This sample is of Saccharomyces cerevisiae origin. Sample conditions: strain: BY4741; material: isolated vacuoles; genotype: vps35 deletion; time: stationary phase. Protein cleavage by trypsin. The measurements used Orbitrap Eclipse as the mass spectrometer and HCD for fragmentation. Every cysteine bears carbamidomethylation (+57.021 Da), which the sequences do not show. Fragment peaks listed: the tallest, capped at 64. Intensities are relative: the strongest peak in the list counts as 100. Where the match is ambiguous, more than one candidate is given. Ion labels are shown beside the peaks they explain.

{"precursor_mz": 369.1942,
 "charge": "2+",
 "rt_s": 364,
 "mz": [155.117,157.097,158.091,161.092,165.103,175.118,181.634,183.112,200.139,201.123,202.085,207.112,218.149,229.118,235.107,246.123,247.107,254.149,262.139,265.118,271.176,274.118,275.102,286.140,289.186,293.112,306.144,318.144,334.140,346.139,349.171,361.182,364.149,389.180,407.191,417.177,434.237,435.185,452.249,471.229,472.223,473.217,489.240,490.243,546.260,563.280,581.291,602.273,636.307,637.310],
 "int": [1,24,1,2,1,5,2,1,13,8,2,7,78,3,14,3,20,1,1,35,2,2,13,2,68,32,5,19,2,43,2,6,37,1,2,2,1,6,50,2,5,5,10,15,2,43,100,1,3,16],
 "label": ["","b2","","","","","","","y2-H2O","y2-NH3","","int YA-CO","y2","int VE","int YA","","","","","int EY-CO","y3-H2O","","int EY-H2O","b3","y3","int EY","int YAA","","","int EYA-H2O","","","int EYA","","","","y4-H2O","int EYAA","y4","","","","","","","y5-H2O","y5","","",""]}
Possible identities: {"GVEYAAK": "high, 95%"}
Modified residues: none | Molecular formula: C33H52N8O11 | Monoisotopic mass: 736.3756 Da | Explained intensity: 81% | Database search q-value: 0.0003 | Protein: Cerevisin (PRB1, P09232) | Protein's organism: Saccharomyces cerevisiae